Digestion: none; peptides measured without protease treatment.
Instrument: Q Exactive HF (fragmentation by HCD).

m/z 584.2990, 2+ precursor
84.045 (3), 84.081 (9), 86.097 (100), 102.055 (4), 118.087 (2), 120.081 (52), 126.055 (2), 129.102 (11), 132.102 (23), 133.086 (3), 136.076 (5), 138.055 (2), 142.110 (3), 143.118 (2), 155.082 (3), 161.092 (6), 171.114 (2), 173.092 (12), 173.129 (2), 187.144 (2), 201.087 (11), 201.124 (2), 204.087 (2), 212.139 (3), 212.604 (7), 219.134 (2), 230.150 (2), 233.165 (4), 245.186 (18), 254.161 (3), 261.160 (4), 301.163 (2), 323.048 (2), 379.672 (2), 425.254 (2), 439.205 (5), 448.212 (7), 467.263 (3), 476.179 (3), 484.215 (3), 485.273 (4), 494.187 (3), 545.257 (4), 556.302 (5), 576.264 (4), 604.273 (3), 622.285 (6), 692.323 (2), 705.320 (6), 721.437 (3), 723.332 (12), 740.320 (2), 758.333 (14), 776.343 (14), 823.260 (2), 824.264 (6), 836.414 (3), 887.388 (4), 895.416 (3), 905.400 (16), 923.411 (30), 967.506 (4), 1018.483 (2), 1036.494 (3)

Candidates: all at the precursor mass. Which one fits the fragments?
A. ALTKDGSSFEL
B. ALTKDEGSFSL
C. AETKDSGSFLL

AETKDSGSFLL, candidate C.

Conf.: almost certain, 98%
Labelled peaks: imm E-18 at 84.05, imm K-17 at 84.08, imm L/I at 86.10, imm E at 102.06, imm F at 120.08, y1 at 132.10, a2 at 173.09, b2 at 201.09, TK-18 internal at 212.14, TK internal at 230.15, FL-28 internal at 233.17, y2 at 245.19, FL internal at 261.16, b8-18^2+ at 379.67, b5 at 545.26, b8-18 at 758.33, b8 at 776.34, a9 at 895.42, b9-18 at 905.40, b9 at 923.41, y9 at 967.51, b10-18 at 1018.48, b10 at 1036.49